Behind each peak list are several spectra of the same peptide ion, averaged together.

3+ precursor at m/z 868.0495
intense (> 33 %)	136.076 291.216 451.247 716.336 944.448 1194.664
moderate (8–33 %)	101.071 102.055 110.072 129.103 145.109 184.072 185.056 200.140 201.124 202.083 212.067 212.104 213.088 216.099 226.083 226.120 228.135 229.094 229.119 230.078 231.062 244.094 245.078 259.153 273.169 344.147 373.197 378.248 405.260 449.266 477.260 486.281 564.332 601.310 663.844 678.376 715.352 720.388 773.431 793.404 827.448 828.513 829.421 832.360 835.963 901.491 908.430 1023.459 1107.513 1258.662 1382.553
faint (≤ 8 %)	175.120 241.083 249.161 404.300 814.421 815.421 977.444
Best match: [iTRAQ4plex]-NNIDDIDYIDDEDDDNIC[Carbamidomethyl]K[iTRAQ4plex], probability 99%
Modifications: an iTRAQ 4-plex tag on the N-terminus, carbamidomethylation on C18 and an iTRAQ 4-plex tag on K19; Share of listed intensity explained: 59%; Order taken from the database: D10-E12
Assigned peaks:
102.055: E immonium
136.076: Y immonium
145.109: whole tag
200.140: int NI-CO
201.124: int ID-CO
202.083: int DN-CO
228.135: int NI
229.119: int ID
230.078: int DN
231.062: int DD
245.078: int DE
259.153: b1+
291.216: y1+
344.147: int IDD
373.197: b2+
451.247: y2+
486.281: b3+
564.332: y3+
601.310: b4+
678.376: y4+
716.336: b5+
793.404: y5+
829.421: b6+
908.430: y6+
944.448: b7+
1023.459: y7+
1107.513: b8+
1382.553: y10+

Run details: The sample derives from Plasmodium falciparum. The peptide ions were fragmented by HCD.